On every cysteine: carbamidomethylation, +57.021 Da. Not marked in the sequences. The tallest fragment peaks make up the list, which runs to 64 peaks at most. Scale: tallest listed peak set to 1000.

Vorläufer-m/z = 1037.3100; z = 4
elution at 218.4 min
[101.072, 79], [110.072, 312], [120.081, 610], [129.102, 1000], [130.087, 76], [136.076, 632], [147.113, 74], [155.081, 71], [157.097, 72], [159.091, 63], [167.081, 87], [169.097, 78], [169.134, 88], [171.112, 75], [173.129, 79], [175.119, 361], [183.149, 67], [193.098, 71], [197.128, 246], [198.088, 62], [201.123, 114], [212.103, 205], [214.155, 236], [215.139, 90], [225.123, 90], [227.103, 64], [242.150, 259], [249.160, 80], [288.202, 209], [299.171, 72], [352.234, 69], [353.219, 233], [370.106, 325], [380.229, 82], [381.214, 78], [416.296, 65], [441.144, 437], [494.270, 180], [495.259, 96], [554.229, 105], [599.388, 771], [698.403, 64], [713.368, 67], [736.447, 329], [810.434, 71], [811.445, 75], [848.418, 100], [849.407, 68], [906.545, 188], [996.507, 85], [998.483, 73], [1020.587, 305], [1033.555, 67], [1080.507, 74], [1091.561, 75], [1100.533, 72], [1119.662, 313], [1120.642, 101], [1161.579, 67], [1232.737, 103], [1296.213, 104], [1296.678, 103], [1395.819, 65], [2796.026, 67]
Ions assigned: [(175.119, "y1 +R"), (288.202, "y2 +L"), (599.388, "y5 +PLT"), (736.447, "y6 +H"), (906.545, "y8 +GL"), (1020.587, "y9 +N"), (1119.662, "y10 +V"), (1232.737, "y11 +L"), (1395.819, "y12 +Y"), (698.403, "y12^2"), (1296.213, "y25^2"), (242.150, "b2 +QL"), (299.171, "b3 +G"), (225.123, "b2-17"), (380.229, "b4-18"), (381.214, "b4-17"), (494.270, "b5-18"), (495.259, "b5-17"), (101.072, "a1"), (214.155, "a2"), (129.102, "int GV-28"), (155.081, "int PG"), (157.097, "int GV"), (171.112, "int LG"), (173.129, "int SL-28"), (197.128, "int TL-18"), (201.123, "int SL"), (212.103, "int NP"), (215.139, "int TL"), (110.072, "imm H"), (136.076, "imm Y")]
Rank 1: QLGVNPSTTGTQELKPGLEGSLGVGDTLYLVNGLHPLTLR as its M+1 isotope (confidence 55%); QLGVNPSTTGTQ(deam)ELKPGLEGSLGVGDTLYLVNGLHPLTLR (confidence 35%)
Protein match: Bifunctional polynucleotide phosphatase/kinase (PNKP, Q96T60); Protein positions: 66-105; Species: Homo sapiens; Precursor neutral mass: 4145.211 Da (M+1 peak)

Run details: The sample was taken from Homo sapiens. Protein digestion was performed with trypsin. Dissociation method: HCD.